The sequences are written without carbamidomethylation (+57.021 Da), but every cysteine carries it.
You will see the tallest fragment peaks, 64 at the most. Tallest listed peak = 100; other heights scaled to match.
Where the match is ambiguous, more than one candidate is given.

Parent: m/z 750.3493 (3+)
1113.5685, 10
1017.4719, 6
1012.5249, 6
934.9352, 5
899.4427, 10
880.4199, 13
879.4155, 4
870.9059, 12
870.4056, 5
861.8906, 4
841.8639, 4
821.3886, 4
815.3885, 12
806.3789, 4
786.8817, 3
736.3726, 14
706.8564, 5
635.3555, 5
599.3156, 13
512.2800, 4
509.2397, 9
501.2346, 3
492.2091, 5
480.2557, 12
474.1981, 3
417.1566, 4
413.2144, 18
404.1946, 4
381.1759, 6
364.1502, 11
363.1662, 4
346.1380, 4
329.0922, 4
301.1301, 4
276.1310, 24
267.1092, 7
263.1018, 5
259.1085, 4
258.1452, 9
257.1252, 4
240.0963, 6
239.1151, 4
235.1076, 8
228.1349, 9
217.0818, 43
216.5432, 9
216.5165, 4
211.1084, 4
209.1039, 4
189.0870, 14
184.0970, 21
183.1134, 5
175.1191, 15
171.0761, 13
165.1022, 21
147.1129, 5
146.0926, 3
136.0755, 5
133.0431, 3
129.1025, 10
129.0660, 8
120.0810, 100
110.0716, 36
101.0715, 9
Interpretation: TDFQQGCAK(+100.02)TLYHSVHEK, probability 99%
Modified residues: succinylation on K9
Formula: C97H145N27O33S
Theoretical neutral mass: 2248.0219 Da
Backbone bonds with an ion: 14 of 17
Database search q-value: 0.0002
Protein: Persulfide dioxygenase ETHE1, mitochondrial (Ethe1, Q9DCM0)
Protein positions: 164-181
Observed mass: 2248.026 Da
Identified fragments: 147.11 -> y1, 413.21 -> y3, 512.28 -> y4, 599.32 -> y5, 736.37 -> y6, 899.44 -> y7, 1012.52 -> y8, 1113.57 -> y9, 706.86 -> y11^2+, 786.88 -> y12^2+, 815.39 -> y13^2+, 879.42 -> y14^2+, 217.08 -> b2, 364.15 -> b3, 492.21 -> b4, 129.10 -> y1-H2O, 258.15 -> y2-H2O, 806.38 -> y13-H2O^2+, 870.41 -> y14-H2O^2+, 870.91 -> y14-NH3^2+, 934.94 -> y15-NH3^2+, 346.14 -> b3-H2O, 474.20 -> b4-H2O, 189.09 -> a2, 235.11 -> DF-CO internal, 239.12 -> HE-CO internal, 257.13 -> QQ internal, 263.10 -> DF internal, 267.11 -> HE internal, 301.13 -> YH internal, 404.19 -> FQQ internal, 417.16 -> QGCA internal, 101.07 -> imm(Q), 110.07 -> imm(H), 120.08 -> imm(F), 133.04 -> imm(C(cam)), 136.08 -> imm(Y)

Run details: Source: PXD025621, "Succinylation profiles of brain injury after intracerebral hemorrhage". Sample: Mus musculus. Sample conditions: strain: C57BL/6; material: brain tissue; treatment: sham (saline injection); time: 3 days after surgery; extract: succinyllysine-enriched peptides. Peptides were generated by digestion with trypsin. Mass spectrometer Q Exactive HF, fragmentation HCD.